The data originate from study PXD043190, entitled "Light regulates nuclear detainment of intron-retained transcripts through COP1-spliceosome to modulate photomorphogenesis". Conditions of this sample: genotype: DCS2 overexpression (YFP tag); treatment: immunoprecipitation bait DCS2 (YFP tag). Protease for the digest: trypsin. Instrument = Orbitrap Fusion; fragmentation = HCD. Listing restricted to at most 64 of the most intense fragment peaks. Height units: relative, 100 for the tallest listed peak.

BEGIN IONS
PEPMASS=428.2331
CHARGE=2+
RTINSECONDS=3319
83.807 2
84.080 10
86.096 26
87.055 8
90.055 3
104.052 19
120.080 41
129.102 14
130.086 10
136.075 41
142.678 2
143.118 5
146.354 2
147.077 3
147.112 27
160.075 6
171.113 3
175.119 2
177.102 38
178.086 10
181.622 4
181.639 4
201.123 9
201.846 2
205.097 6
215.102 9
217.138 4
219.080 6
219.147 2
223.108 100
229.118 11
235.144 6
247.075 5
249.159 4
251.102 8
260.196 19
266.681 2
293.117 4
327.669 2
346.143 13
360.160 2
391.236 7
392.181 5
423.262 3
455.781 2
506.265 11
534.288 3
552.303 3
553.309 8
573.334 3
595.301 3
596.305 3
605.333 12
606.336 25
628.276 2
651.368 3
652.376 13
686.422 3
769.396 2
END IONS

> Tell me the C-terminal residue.
That is lysine (K).

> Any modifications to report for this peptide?
No reportable modification.

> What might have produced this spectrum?
GFVEYIK (98%)

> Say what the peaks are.
y(1) at 147.11, y(2) at 260.20, y(3) at 423.26, y(4) at 552.30, y(5) at 651.37, b(2) at 205.10, y(1)-H2O at 129.10, y(1)-NH3 at 130.09, y(4)-H2O at 534.29, a(2) at 177.10, int(VEY) at 392.18, K-NH3 immonium at 84.08, L/I immonium at 86.10, F immonium at 120.08, Y immonium at 136.08